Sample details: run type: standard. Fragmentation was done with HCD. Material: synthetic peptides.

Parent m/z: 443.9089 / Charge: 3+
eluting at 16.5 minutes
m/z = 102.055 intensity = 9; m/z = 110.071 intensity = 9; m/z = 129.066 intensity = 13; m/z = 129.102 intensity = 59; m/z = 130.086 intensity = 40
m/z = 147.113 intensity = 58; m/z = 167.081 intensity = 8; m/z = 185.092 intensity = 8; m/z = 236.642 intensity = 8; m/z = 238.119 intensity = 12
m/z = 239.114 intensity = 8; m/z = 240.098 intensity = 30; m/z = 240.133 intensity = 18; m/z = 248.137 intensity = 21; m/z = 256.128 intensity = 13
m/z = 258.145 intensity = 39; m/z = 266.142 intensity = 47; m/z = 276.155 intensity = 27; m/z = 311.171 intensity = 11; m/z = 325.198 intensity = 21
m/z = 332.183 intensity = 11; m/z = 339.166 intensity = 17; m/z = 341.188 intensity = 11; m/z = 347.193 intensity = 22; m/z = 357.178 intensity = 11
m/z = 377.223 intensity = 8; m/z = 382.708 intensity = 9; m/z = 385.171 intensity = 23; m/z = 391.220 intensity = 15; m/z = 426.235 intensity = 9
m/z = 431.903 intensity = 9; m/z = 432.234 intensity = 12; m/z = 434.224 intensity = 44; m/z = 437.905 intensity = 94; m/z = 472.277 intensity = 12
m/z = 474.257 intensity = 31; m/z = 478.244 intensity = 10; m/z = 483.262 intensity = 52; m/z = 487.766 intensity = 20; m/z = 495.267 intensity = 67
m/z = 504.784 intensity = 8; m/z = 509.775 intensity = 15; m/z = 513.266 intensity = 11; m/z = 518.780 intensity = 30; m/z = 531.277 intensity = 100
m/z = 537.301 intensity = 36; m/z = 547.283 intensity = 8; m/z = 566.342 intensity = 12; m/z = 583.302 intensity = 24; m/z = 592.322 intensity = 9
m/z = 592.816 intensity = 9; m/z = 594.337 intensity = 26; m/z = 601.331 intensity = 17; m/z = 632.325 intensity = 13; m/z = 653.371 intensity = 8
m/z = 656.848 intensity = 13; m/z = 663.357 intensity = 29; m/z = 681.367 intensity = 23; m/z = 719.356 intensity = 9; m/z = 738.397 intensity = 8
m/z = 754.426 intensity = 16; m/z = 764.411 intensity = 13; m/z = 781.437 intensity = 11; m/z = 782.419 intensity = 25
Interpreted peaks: 147.113 = y1, 276.155 = y2, 347.193 = y3, 434.224 = y4, 531.277 = y5, 266.142 = y5^2+, 632.325 = y6, 719.356 = y7, 487.766 = y9^2+, 537.301 = y10^2+, 601.331 = y11^2+, 129.102 = y1-18, 130.086 = y1-17, 258.145 = y2-18, 513.266 = y5-18, 592.322 = y11-18^2+, 592.816 = y11-17^2+, 239.114 = b2-18, 240.098 = b2-17, 339.166 = b3-17, 495.267 = b4-17, 248.137 = b4-17^2+, 594.337 = b5-17, 681.367 = b6-17, 341.188 = b6-17^2+, 781.437 = b7-18, 782.419 = b7-17, 391.220 = b7-18^2+, 483.262 = b9-18^2+, 518.780 = b10-18^2+, 583.302 = b11-18^2+, 437.905 = parent-18^3+, 167.081 = internal PS-18, 185.092 = internal PS, 238.119 = internal PSA-18, 256.128 = internal PSA, 357.178 = internal TPSA, 385.171 = internal PSAE, 102.055 = Imm-E
Hits:
1. QQVRVSTPSAEK, probability 0.99
Theoretical neutral mass: 1328.7048 Da | Precursor error: +0.0 ppm | Stretches of unproven order: R4-V5